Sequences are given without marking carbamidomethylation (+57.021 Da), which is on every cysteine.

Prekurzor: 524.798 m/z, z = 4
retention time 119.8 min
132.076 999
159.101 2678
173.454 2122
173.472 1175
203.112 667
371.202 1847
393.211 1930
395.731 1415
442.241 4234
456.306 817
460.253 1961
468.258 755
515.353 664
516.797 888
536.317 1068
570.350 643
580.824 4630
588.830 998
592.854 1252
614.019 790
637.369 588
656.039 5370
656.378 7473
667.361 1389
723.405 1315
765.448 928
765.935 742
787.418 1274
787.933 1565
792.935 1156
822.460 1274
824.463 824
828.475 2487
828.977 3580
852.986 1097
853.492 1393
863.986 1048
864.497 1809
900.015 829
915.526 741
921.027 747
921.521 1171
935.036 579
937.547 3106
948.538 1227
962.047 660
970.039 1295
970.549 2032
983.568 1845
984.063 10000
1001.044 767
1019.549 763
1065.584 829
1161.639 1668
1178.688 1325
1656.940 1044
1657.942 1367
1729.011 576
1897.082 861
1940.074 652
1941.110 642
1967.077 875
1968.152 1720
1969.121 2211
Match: NAAPALPATLGALEQLRHPR
Estimated probability: 99%
PTMs: none | Formula: C92H154N30O26 | Calculated mass: 2095.1651 Da | Share of listed intensity explained: 54% | Backbone bonds with an ion: 13 of 19 | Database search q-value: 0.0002 | Protein's organism: Mus musculus | Neutral mass: 2095.163 Da | Residues the ladder does not order: A3-P4, L6-A8, G11-A12, Q15-R17
Annotated peaks:
132.076 999 "c1"
159.101 2678 "z1"
173.454 2122 "?"
173.472 1175 "?"
203.112 667 "c2"
371.202 1847 "c4"
393.211 1930 "z3"
395.731 1415 "z6²⁺"
442.241 4234 "c5"
456.306 817 "?"
460.253 1961 "z7²⁺"
468.258 755 "?"
515.353 664 "?"
516.797 888 "z8²⁺"
536.317 1068 "?"
570.350 643 "?"
580.824 4630 "z10²⁺"
588.830 998 "?"
592.854 1252 "?"
614.019 790 "?"
637.369 588 "z11²⁺"
656.039 5370 "z19³⁺"
656.378 7473 "z19³⁺+i"
667.361 1389 "?"
723.405 1315 "c8"
765.448 928 "?"
765.935 742 "?"
787.418 1274 "?"
787.933 1565 "?"
792.935 1156 "?"
822.460 1274 "?"
824.463 824 "c9"
828.475 2487 "z15²⁺"
828.977 3580 "z15²⁺+i"
852.986 1097 "c17²⁺"
853.492 1393 "c17²⁺+i"
863.986 1048 "z16²⁺"
864.497 1809 "?"
900.015 829 "?"
915.526 741 "?"
921.027 747 "?"
921.521 1171 "c18²⁺"
935.036 579 "?"
937.547 3106 "c10"
948.538 1227 "?"
962.047 660 "?"
970.039 1295 "c19²⁺"
970.549 2032 "c19²⁺+i"
983.568 1845 "z19²⁺"
984.063 10000 "?"
1001.044 767 "?"
1019.549 763 "?"
1065.584 829 "?"
1161.639 1668 "?"
1178.688 1325 "c13"
1656.940 1044 "?"
1657.942 1367 "?"
1729.011 576 "?"
1897.082 861 "?"
1940.074 652 "?"
1941.110 642 "?"
1967.077 875 "?"
1968.152 1720 "?"
1969.121 2211 "?"

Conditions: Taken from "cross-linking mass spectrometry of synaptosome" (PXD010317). Sampled organism(s): Mus musculus. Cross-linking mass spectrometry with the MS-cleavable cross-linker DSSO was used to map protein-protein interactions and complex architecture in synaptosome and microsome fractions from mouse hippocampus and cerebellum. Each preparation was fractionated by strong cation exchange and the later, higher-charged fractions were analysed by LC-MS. Sample details: run type: fraction series; strain: C57BL/6; material: hippocampus; extract: synaptosome fraction; treatment: DSSO cross-linking; fraction: SCX fraction 18. The protease used was trypsin. Tandem mass spectra were obtained on LTQ Orbitrap Elite by means of ETD fragmentation.